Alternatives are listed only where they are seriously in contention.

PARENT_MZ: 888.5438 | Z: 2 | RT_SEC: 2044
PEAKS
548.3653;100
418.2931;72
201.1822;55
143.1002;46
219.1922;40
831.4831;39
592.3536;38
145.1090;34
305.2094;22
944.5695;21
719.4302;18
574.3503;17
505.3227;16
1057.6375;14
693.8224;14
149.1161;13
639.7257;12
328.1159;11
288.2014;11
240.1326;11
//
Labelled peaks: 548.3653 y2 +PK[+304.2054] | 719.4302 y4 +GN | 418.2931 b1 +[+304.2054]-L | 505.3227 b2 +S | 592.3536 b3 +S | 831.4831 b6 +PAA | 944.5695 b7 +I | 1057.6375 b8 +I | 574.3503 b3-H2O | 240.1326 PAA internal | 305.2094 intact tag
Call: [+304.2054]-LSSPAAIIGNPK[+304.2054] (confidence 99%)
PTMs: an iTRAQ 8-plex tag on the N-terminus and an iTRAQ 8-plex tag on K12
Chemical formula: C66[13C]14H138N20[15N]2O22
Error: -2.0 ppm
Share of listed intensity explained: 61%
Termini: one end was not made by the enzyme
Order taken from the database: P4-A6, G9-N10, P11-K12

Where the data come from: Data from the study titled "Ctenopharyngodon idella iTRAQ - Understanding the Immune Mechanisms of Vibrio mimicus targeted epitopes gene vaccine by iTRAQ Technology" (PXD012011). The sample originates from Ctenopharyngodon idella. Proteins were subjected to digestion with trypsin. Acquired on Q Exactive.